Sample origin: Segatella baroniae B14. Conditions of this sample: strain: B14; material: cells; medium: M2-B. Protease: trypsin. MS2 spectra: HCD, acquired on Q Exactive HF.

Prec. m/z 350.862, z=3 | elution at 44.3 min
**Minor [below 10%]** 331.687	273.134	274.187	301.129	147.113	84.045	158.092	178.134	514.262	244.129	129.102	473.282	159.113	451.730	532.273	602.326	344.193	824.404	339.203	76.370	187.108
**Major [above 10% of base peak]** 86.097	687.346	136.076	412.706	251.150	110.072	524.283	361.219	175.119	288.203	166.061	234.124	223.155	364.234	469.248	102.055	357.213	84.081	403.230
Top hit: LLHYYSVR (99%)
Mods: none
Calculated mass: 1049.5658 Da
Intensity explained: 77%
Cleavages seen: 7 of 7
Protein: Putative SusD/RagB family protein (PBR_2392, D8DUB6)
Position in protein: 144-151
Precursor neutral mass: 1049.564 Da
Order not shown by the fragments: none
Ions assigned:
  86.097 immonium L/I
  110.072 immonium H
  136.076 immonium Y
  158.092 y1-NH3
  159.113 internal SV-CO
  175.119 y1
  187.108 internal SV
  223.155 internal LH-CO
  251.150 internal LH
  273.134 internal HY-CO
  274.187 y2
  301.129 internal HY
  344.193 y3-NH3
  361.219 y3
  364.234 b3
  412.706 y6 2+
  469.248 y7 2+
  524.283 y4
  687.346 y5
  824.404 y6